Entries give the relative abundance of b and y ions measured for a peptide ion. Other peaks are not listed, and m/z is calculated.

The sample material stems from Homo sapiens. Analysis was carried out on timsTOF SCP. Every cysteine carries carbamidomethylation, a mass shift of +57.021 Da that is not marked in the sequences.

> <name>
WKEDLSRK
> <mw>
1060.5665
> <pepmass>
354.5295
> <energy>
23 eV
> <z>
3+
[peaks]
303.214[35%] [y2]
315.182[49%] [b2]
374.203[46%] [y6++]
380.187[4%] [b6++]
390.246[30%] [y3]
438.251[73%] [y7++]
458.238[100%] [b7++]
503.330[31%] [y4]
559.251[31%] [b4]
618.357[64%] [y5]
747.400[26%] [y6]
$$$$

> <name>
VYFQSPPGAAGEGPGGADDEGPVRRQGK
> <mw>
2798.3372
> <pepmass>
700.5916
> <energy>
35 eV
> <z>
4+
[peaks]
263.139[52%] [b2]
513.794[72%] [y9++]
538.266[33%] [b4]
625.298[54%] [b5]
628.821[63%] [y11++]
664.339[72%] [y12++]
692.850[100%] [y13++]
721.361[39%] [y14++]
722.351[26%] [b6]
769.887[74%] [y15++]
798.398[59%] [y16++]
819.404[59%] [b7]
862.919[17%] [y17++]
876.425[40%] [b8]
891.430[66%] [y18++]
897.538[51%] [y8]
926.948[29%] [y19++]
947.462[57%] [b9]
962.467[40%] [y20++]
1039.504[64%] [y22++]
1075.521[50%] [b11]
1156.533[54%] [b24++]
$$$$

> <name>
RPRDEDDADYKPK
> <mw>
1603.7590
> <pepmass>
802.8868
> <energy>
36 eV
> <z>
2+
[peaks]
525.289[58%] [b4]
535.324[66%] [y4]
721.388[58%] [y6]
884.386[51%] [b7]
1070.450[100%] [b9]
$$$$